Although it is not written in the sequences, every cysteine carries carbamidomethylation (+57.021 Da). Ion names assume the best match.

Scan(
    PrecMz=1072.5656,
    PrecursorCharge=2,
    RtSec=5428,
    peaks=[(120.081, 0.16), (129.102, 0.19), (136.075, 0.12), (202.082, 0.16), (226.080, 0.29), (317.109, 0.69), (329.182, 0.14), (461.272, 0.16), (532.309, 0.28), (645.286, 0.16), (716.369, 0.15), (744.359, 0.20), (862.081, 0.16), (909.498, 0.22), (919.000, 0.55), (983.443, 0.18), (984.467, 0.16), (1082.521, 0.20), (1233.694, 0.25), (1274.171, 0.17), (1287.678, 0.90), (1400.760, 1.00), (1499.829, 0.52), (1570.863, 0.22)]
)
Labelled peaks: 461.272 [y4], 532.309 [y5 +A], 1287.678 [y12], 1400.760 [y13 +I], 1499.829 [y14 +V], 1570.863 [y15 +A], 202.082 [b2 +SN], 317.109 [b3 +D], 645.286 [b7], 744.359 [b8 +V], 129.102 [y1-H2O], 329.182 [int. VSAA]
Shortlist:
- SNDVSAAVISEPLTDIASNIK, probable
Chemical formula: C91H154N24O35
Calculated mass: 2143.1008 Da
Precursor mass error: +7.4 ppm
Matched intensity: 64%
Bonds covered: 8 of 20
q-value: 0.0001
Observed mass: 2143.117 Da
Order taken from the database: S1-N2, V4-A6, S10-I16, S18-K21

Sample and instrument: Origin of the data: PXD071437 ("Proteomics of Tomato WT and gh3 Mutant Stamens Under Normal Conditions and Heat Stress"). The biological source of the sample is Solanum lycopersicum. Conditions of this sample: strain: Micro-Tom; material: stamens from 10 mm floral buds. The proteins were cleaved with trypsin. The instrument used was Q Exactive.